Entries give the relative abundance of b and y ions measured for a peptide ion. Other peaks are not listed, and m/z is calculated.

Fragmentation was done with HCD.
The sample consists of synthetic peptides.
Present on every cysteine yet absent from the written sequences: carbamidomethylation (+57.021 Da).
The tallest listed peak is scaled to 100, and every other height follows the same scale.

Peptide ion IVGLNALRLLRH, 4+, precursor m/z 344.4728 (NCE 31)
<pre>
(681.429,5) b7
(581.862,83) y10^2
(553.351,12) y9^2
(538.346,7) y4
(497.308,51) b5
(496.809,100) y8^2
(439.788,25) y7^2
(425.262,4) y3
(421.267,1) y11^3
(419.269,8) b8^2
(404.269,10) y6^2
(347.727,4) y5^2
(312.178,3) y2
(270.181,9) b3
(213.160,10) b2
(156.077,24) y1
</pre>

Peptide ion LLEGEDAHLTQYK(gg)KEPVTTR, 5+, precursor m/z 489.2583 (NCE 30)
<pre>
(950.997,2) y15^2
(857.965,7) y13^2
(830.473,14) y7
(789.436,13) y12^2
(739.370,16) y18^3
(732.894,16) y11^2
(702.378,20) y6
(696.355,47) y17^3
(682.370,3) y10^2
(677.348,11) y16^3
(656.334,2) b16^3
(634.334,18) y15^3
(618.341,16) y9^2
(595.992,9) y14^3
(573.336,54) y5
(572.313,13) y13^3
(536.809,13) y8^2
(488.932,1) y11^3
(476.283,14) y4
(415.740,3) y7^2
(412.563,1) y9^3
(377.214,100) y3
(287.171,16) y5^2
(276.167,12) y2
(227.175,25) b2
(189.111,2) y3^2
(175.119,12) y1
</pre>

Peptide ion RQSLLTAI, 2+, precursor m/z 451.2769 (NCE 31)
<pre>
(770.452,97) b7
(699.415,99) b6
(598.367,85) b5
(485.283,91) b4
(372.199,17) b3
(350.211,14) b6^2
(304.187,5) y3
(299.687,3) b5^2
(285.167,5) b2
(243.145,4) b4^2
(203.139,60) y2
(132.102,100) y1
</pre>

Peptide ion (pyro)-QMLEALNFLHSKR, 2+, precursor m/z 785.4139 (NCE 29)
<pre>
(1214.664,17) y10
(1180.582,17) b10
(1085.621,62) y9
(1014.584,74) y8
(930.439,36) b8
(901.500,100) y7
(787.457,52) y6
(783.371,9) b7
(669.328,25) b6
(664.378,27) y11^2
(640.389,57) y5
(607.836,30) y10^2
(556.244,84) b5
(543.314,45) y9^2
(527.305,85) y4
(507.796,30) y8^2
(485.206,79) b4
(451.254,17) y7^2
(390.246,66) y3
(356.164,77) b3
(303.214,10) y2
(175.119,69) y1
</pre>

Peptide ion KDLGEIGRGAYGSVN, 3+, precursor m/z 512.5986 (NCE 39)
<pre>
(1304.659,2) b13
(1217.627,2) b12
(997.543,1) b10
(869.484,1) b8
(652.833,7) b13^2
(609.317,6) b12^2
(580.807,4) b11^2
(543.277,3) b5
(499.275,6) b10^2
(414.235,1) b4
(357.213,6) b3
(244.129,10) b2
(232.129,4) y2
(133.061,100) y1
</pre>

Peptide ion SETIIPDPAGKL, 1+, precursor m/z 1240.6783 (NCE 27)
<pre>
(1109.584,4) b11
(1024.604,5) y10
(981.489,2) b10
(924.467,3) b9
(923.556,3) y9
(810.472,13) y8
(697.388,100) y7
(600.335,1) y6
(544.298,7) b5
(485.308,74) y5
(431.214,13) b4
(318.130,5) b3
(317.218,2) y3
</pre>

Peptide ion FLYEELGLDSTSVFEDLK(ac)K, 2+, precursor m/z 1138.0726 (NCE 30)
<pre>
(1851.922,2) y16
(1722.880,8) y15
(1593.837,34) y14
(1480.753,100) y13
(1423.731,28) y12
(1310.647,82) y11
(1195.620,47) y10
(1108.589,23) y9
(1080.525,5) b9
(1007.541,36) y8
(965.498,12) b8
(920.509,16) y7
(852.414,18) b7
(821.440,69) y6
(795.392,16) b6
(682.308,34) b5
(674.372,28) y5
(553.266,25) b4
(545.329,44) y4
(430.302,28) y3
(424.223,26) b3
(317.218,42) y2
(261.160,69) b2
(147.113,8) y1
</pre>

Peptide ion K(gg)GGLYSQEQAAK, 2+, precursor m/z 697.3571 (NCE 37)
<pre>
(1151.569,83) y11
(1105.527,6) b9
(1094.548,48) y10
(1037.526,19) y9
(977.469,14) b8
(924.442,100) y8
(848.426,13) b7
(761.379,96) y7
(720.367,13) b6
(674.347,19) y6
(633.336,30) b5
(546.288,48) y5
(470.272,34) b4
(417.246,47) y4
(357.188,35) b3
(300.167,39) b2
(289.187,57) y3
(218.150,54) y2
(147.113,51) y1
</pre>

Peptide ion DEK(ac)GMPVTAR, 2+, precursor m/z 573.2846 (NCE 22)
<pre>
(901.492,13) y8
(900.413,1) b8
(799.365,3) b7
(731.387,89) y7
(674.365,17) y6
(603.244,26) b5
(543.325,100) y5
(515.771,6) y9^2
(472.204,24) b4
(451.250,70) y8^2
(446.272,4) y4
(415.182,41) b3
(347.204,10) y3
(246.156,4) y2
(245.077,9) b2
(175.119,5) y1
</pre>

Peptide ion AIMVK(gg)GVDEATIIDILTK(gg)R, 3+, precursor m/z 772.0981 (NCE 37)
<pre>
(1657.912,2) y14
(1501.822,5) y12
(1386.795,3) y11
(1257.753,4) y10
(1229.620,5) b11
(1186.715,11) y9
(1128.572,4) b10
(1085.668,16) y8
(1057.535,4) b9
(972.584,72) y7
(928.492,5) b8
(859.500,100) y6
(744.473,53) y5
(657.375,8) b5
(631.389,55) y4
(615.313,3) b11^2
(518.305,38) y3
(417.257,9) y2
(415.237,8) b4
(316.169,23) b3
(185.128,29) b2
(175.119,23) y1
</pre>